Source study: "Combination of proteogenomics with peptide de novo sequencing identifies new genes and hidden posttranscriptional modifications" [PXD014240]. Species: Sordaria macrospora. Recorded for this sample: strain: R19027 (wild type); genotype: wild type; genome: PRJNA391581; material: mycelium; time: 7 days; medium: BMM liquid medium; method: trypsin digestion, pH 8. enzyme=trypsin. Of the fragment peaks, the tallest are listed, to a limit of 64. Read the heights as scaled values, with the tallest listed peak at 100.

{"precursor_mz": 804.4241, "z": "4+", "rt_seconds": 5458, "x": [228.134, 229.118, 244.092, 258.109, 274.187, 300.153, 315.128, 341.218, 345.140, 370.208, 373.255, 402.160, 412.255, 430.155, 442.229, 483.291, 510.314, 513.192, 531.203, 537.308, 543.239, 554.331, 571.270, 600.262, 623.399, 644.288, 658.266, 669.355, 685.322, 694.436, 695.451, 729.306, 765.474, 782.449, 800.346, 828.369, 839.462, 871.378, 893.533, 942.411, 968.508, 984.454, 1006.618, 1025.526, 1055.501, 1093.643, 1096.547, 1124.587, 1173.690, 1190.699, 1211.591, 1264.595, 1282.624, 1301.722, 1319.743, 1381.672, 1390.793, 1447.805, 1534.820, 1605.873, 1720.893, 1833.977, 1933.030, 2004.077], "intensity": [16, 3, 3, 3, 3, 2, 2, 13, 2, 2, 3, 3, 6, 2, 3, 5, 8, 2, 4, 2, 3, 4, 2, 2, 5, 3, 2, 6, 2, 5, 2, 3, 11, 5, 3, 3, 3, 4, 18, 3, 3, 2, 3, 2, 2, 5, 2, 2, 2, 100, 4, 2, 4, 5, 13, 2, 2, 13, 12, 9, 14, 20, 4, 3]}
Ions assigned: 274.187 y2+ +VR, 373.255 y3+ +V, 510.314 y4+ +H, 623.399 y5+ +L, 694.436 y6+ +A, 765.474 y7+ +A, 893.533 y8+ +Q, 1006.618 y9+ +I, 1093.643 y10+ +S, 1190.699 y11+ +P, 1319.743 y12+ +E, 1390.793 y13+ +A, 1447.805 y14+ +G, 1534.820 y15+ +S, 1605.873 y16+ +A, 1720.893 y17+ +D, 1833.977 y18+ +I, 1933.030 y19+ +V, 2004.077 y20+ +A, 228.134 b2+ +NI, 341.218 b3+ +I, 412.255 b4+ +A, 483.291 b5+ +A, 554.331 b6+ +A, 669.355 b7+ +D, 782.449 b8+ +L, 839.462 b9+ +G, 968.508 b10+ +E, 1025.526 b11+ +G, 1211.591 b13+ +AD, 1282.624 b14+ +A, 1301.722 y12-H2O+, 537.308 b6-NH3+, 229.118 internal-DL, 244.092 internal-GEG, 258.109 internal-AAD, 300.153 internal-ADL, 315.128 internal-GEGA, 345.140 internal-SGAE
Possible sequences: {"NIIAAADLGEGADAVIDASGAEPSIQAALHVVR": "secure"}
Formula: C138H228N40O48 | Intensity explained: 85% | Bond coverage: 29 of 32 | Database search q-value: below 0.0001 | Source protein: L-arabinitol 4-dehydrogenase (SMACR_01577, A0A8S9A1I1) | Species: Sordaria macrospora | Neutral mass: 3213.667 Da | Stretches of unproven order: N1-I2, A12-D13, V32-R33